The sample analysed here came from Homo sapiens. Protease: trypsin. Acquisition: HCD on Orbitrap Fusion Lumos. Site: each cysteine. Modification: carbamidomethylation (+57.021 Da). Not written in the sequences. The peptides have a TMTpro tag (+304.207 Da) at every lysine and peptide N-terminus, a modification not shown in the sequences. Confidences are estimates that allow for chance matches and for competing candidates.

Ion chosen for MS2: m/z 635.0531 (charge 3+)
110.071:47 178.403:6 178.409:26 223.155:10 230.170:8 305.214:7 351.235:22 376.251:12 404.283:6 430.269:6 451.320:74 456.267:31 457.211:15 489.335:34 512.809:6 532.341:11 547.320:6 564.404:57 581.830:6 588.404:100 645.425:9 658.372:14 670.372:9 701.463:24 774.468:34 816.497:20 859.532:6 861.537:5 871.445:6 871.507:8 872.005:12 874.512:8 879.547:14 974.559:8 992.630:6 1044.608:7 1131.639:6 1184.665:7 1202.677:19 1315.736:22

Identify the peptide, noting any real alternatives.
#1 ALVPMLDSAHIK: strong

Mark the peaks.
y1 at 451.320, y2 at 564.404, y3 at 701.463, y3++ at 351.235, y5 at 859.532, y5++ at 430.269, y6 at 974.559, y9 at 1315.736, y9++ at 658.372, b1 at 376.251, b2 at 489.335, b3 at 588.404, b5 at 816.497, b7 at 1044.608, b8 at 1131.639, b9 at 1202.677, b10++ at 670.372, b9-H2O at 1184.665, int PMLD at 457.211, immonium H at 110.071, cleaved tag at 305.214